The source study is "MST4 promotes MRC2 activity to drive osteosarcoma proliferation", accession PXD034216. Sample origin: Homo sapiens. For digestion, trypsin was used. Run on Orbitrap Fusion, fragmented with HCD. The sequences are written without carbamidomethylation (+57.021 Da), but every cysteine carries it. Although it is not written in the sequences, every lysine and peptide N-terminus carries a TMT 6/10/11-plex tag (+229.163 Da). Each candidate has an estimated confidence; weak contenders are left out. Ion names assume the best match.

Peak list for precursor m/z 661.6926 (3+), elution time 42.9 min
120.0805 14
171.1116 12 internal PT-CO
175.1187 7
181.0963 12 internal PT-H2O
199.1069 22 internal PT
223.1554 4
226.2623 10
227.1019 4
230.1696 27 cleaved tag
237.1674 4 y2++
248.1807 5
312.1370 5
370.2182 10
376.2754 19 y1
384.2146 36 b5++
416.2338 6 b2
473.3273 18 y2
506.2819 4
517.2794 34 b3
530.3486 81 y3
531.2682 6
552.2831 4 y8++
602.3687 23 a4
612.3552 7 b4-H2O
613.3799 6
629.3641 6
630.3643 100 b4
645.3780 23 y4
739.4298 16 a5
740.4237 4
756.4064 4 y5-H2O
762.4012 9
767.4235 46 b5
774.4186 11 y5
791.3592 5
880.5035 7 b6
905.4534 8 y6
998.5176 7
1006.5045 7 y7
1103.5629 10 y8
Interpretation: GETIHIPTMEN(+0.98)GPK
How sure: very high
Mods: deamidation on N11
Chemical formula: C81[13C]8H145N19[15N]2O27S
Monoisotopic mass: 1982.0549 Da
Precursor mass error: +0.6 ppm
Intensity explained: 83%
Cleavages seen: 12 of 13
From protein: Branched-chain-amino-acid aminotransferase, cytosolic (BCAT1, P54687)
Observed mass: 1982.056 Da